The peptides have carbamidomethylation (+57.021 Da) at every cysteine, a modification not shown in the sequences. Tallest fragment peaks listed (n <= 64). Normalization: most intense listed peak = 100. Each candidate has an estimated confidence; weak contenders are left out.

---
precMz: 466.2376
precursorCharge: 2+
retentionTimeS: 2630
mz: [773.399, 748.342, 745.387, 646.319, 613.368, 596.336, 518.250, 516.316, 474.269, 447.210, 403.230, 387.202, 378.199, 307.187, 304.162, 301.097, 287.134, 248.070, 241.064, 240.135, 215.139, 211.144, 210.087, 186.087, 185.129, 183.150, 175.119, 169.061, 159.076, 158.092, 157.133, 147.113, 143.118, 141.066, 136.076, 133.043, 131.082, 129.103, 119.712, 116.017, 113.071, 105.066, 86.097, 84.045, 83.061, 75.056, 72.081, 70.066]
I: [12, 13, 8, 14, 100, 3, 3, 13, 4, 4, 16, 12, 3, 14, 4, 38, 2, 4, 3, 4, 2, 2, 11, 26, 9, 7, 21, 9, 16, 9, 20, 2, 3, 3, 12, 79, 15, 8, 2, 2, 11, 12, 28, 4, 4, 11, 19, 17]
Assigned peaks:
y1	175.119
y2	304.162
y3	403.230
y4	516.316
y5	613.368
y5++	307.187
y6	773.399
y6++	387.202
b2	159.076
y1-NH3	158.092
y2-NH3	287.134
y5-NH3	596.336
y6-H2O++	378.199
b2-H2O	141.066
b3-H2O	301.097
a2	131.082
int. PI-CO	183.150
int. PI	211.144
int. SC	248.070
P immonium	70.066
V immonium	72.081
E-H2O immonium	84.045
L/I immonium	86.097
C(cam) immonium	133.043
Possible identities:
- ASCPIVER (0.99)
Modifications: only the fixed ones | Precursor error: +1.4 ppm | Intensity explained: 69% | Cleavages seen: 6 of 7 | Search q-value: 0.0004 | Neutral mass: 930.461 Da | Order taken from the database: A1-S2

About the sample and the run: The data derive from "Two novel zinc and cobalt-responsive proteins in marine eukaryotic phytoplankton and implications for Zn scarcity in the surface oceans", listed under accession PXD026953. The study asks how marine diatoms respond at the proteome level to scarce zinc and cobalt, and identifies two Zn/Co responsive proteins (ZCRP-A and ZCRP-B). In this dataset, Thalassiosira pseudonana cultures grown with added zinc (no cobalt) or with a range of added cobalt (no zinc) were analysed by label-free global proteomics. The proteins underwent trypsin digestion. What were the spectra measured on? Q Exactive.